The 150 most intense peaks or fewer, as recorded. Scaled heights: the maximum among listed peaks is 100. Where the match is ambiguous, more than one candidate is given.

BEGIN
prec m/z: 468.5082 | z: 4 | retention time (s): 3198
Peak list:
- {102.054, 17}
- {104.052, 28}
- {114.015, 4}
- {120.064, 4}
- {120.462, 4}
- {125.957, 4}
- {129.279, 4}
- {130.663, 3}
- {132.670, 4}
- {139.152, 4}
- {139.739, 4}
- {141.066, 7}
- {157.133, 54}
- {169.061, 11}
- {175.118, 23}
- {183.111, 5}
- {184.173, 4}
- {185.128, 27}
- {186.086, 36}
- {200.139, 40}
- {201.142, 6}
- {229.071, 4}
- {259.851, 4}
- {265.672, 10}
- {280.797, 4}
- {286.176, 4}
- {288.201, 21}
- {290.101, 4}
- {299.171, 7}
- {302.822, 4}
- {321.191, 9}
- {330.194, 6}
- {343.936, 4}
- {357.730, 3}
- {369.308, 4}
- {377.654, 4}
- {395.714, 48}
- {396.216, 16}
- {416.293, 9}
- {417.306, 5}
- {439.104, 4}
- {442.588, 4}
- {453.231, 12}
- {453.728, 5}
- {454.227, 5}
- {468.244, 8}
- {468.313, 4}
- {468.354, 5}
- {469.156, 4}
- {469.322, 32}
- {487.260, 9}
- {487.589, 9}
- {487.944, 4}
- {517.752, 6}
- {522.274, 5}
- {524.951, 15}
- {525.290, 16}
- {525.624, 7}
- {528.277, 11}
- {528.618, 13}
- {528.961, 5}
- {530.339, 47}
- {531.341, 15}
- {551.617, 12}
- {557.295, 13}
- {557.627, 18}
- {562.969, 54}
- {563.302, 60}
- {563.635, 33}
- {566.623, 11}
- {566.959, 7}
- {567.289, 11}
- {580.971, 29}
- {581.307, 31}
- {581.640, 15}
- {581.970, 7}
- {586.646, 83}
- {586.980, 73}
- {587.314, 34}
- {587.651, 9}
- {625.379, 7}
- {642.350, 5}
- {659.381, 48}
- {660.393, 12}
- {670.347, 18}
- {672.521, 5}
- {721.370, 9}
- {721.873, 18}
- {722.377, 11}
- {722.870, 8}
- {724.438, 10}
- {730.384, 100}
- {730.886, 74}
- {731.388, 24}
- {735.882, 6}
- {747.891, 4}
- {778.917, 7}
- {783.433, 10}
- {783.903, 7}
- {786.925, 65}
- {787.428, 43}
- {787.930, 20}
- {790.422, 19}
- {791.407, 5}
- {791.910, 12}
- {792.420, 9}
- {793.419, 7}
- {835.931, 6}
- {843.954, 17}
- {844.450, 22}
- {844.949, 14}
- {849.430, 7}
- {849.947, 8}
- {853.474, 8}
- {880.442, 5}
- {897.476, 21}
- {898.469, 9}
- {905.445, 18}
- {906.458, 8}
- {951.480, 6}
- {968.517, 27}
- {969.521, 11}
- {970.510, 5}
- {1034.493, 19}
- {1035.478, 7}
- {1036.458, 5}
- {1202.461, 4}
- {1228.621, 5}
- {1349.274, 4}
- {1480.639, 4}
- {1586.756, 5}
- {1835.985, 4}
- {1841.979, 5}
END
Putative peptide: IANIGRLVEDMENKIR
Assignment confidence: 0.99
Modifications: none | Formula: C79H139N25O25S | Calculated mass: 1870.0095 Da | Mass error: -3.1 ppm | Matched intensity: 69% | Bond coverage: 14 of 15
Identified fragments:
| m/z | ion |
|---|---|
| 175.12 | y1 |
| 288.20 | y2 |
| 416.29 | y3 |
| 530.34 | y4 |
| 265.67 | y4++ |
| 659.38 | y5 |
| 330.19 | y5++ |
| 790.42 | y6 |
| 395.71 | y6++ |
| 905.45 | y7 |
| 453.23 | y7++ |
| 1034.49 | y8 |
| 517.75 | y8++ |
| 567.29 | y9++ |
| 730.38 | y12++ |
| 487.26 | y12+++ |
| 786.93 | y13++ |
| 524.95 | y13+++ |
| 843.95 | y14++ |
| 562.97 | y14+++ |
| 586.65 | y15+++ |
| 185.13 | b2 |
| 299.17 | b3 |
| 625.38 | b6 |
| 528.62 | b14+++ |
| 200.14 | y3-NH3++ |
| 642.35 | y5-NH3 |
| 321.19 | y5-H2O++ |
| 1228.62 | y10-H2O |
| 721.37 | y12-H2O++ |
| 721.87 | y12-NH3++ |
| 783.90 | b14-NH3++ |
| 157.13 | a2 |
| 186.09 | int AN |
| 102.05 | immonium E |
| 104.05 | immonium M |
| 396.22 | y6++ isotope |
| 525.29 | y13+++ isotope |
| 525.62 | y13+++ 2nd isotope |
| 531.34 | y4 isotope |
| 563.30 | y14+++ isotope |
| 563.64 | y14+++ 2nd isotope |
| 586.98 | y15+++ isotope |
| 587.31 | y15+++ 2nd isotope |
| 587.65 | y15+++ 3rd isotope |
| 722.38 | y12-NH3++ isotope |
| 730.89 | y12++ isotope |
| 731.39 | y12++ 2nd isotope |
| 787.43 | y13++ isotope |
| 787.93 | y13++ 2nd isotope |
| 844.45 | y14++ isotope |
| 844.95 | y14++ 2nd isotope |

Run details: The sample was taken from Homo sapiens. Fragmentation technique: HCD.